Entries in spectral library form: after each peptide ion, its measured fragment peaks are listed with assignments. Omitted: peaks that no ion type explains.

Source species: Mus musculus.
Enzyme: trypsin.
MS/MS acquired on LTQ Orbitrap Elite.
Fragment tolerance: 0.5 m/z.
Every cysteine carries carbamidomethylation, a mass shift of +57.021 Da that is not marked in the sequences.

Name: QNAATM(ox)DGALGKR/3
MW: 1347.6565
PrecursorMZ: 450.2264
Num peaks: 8
175.09 5 y1+
237.15 23 y4++
360.16 8 y3+
432.18 9 y8++
438.74 8 b9++
518.08 25 y10++
544.55 100 y5+
553.93 6 y11++
Conf.: 95%

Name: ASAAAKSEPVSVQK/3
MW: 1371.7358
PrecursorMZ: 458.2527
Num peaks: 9
159.14 5 b2+
358.53 9 b8++ or y10+++
407.21 6 b9++
437.13 13 y8++
536.81 17 y10++
572.30 34 y11++
607.91 100 y12++
651.37 9 y13++
716.36 8 b8+
Conf.: 99%

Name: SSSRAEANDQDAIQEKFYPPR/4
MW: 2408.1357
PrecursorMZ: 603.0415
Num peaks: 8
369.22 11 y3+
581.32 24 b11++
618.28 10 b6+
625.14 39 y10++
682.72 100 y11++
689.24 13 b7+
746.42 29 y12++
804.23 45 y13++
Conf.: 99%

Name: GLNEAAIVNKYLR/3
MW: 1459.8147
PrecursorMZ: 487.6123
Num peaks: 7
171.04 5 b2+
431.03 13 y11+++
453.45 4 y7++
468.89 5 y12+++
524.46 16 y9++
589.26 12 y10++
646.08 100 y11++
Conf.: 99%